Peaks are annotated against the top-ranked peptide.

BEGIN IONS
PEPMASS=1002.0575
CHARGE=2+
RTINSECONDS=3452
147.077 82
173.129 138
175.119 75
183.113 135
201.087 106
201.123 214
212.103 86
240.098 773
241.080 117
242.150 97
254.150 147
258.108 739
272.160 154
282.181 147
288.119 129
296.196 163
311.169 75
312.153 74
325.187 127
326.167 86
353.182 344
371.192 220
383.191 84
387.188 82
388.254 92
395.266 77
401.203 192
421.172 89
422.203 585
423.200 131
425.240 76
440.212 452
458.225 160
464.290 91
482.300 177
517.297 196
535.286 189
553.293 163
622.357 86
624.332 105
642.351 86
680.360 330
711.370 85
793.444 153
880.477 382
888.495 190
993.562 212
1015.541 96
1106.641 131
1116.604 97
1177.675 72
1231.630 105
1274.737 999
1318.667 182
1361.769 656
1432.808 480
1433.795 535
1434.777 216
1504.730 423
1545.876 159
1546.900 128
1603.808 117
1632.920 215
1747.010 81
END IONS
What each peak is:
- b2-H2O, 240.10
- b2-NH3, 241.08
- internal QL, 242.15
- b2, 258.11
- internal PAL, 282.18
- b3-H2O, 353.18
- b3, 371.19
- y3, 388.25
- internal PALL, 395.27
- internal YEQ, 421.17
- b4-H2O, 440.21
- b4, 458.23
- internal PALLS, 482.30
- y4, 517.30
- b5-H2O, 553.29
- b6-H2O, 624.33
- b6, 642.35
- y5, 680.36
- b7-H2O, 711.37
- y6, 793.44
- y7, 880.48
- y8, 993.56
- y9, 1106.64
- y10, 1177.68
- y11, 1274.74
- y12, 1361.77
- y13, 1432.81
- y14, 1545.88
- y15, 1632.92
First choice: EQLSLASPALLSLYEQLK
Probability: 0.99
Modified residues: none
Elemental formula: C91H151N21O29
Theoretical neutral mass: 2002.0987 Da
Error: +0.9 ppm
Matched intensity: 59%
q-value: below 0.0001
Order not fixed by the main ion series: E1-Q2, Q16-K18
Further peaks fit a co-eluting peptide: LSAEVADSDLDNMLEILR/2 at m/z 1002.50, with y1 175.12, b2 201.12, b3 272.16, b4 401.20, y7 888.50, y9 1116.60, y10 1231.63, y11 1318.67, y13 1504.73, y14 1603.81

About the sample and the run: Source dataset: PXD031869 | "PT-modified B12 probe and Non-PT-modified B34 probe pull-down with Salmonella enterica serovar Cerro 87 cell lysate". The biological material was derived from Salmonella enterica subsp. enterica serovar Cerro. Conditions of this sample: strain: Cerro 87; material: cell lysate pull-down; medium: LB; treatment: PT-modified DNA probe B12 pull-down. Proteolysis was carried out with trypsin. Mass spectrometer: Q Exactive.